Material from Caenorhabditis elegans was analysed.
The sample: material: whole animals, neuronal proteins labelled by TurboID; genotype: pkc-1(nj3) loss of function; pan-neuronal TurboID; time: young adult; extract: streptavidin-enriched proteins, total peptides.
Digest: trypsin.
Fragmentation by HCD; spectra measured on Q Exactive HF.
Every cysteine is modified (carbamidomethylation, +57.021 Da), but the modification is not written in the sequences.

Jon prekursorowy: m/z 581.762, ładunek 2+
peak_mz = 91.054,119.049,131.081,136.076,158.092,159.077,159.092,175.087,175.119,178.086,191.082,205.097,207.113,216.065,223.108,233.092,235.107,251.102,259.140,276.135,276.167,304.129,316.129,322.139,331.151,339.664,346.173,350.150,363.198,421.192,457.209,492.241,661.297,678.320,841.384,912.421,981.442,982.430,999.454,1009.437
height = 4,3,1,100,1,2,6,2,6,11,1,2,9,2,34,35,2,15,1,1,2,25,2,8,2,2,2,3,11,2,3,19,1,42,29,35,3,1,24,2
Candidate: YSAYWESTR - near certain, 99%
Calculated mass: 1161.5091 Da
Explained intensity: 93%
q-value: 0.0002
From protein: Pyruvate carboxylase 1 (pyc-1, O17732)
Position in protein: 830-838
Organism: Caenorhabditis elegans
Precursor neutral mass: 1161.509 Da
Order not shown by the fragments: none
Peak annotations: internal SA-CO (131.081), Y immonium (136.076), y1-NH3 (158.092), internal SA (159.077), W immonium (159.092), y1 (175.119), internal AY-CO (207.113), a2 (223.108), b2-H2O (233.092), internal AY (235.107), b2 (251.102), y2-NH3 (259.140), y2 (276.167), b3-H2O (304.129), internal WE (316.129), b3 (322.139), y5-NH3²⁺ (331.151), y5²⁺ (339.664), y3-NH3 (346.173), internal YW (350.150), y3 (363.198), y6²⁺ (421.192), y4 (492.241), y5-NH3 (661.297), y5 (678.320), y6 (841.384), y7 (912.421), y8-H2O (981.442), y8-NH3 (982.430), y8 (999.454)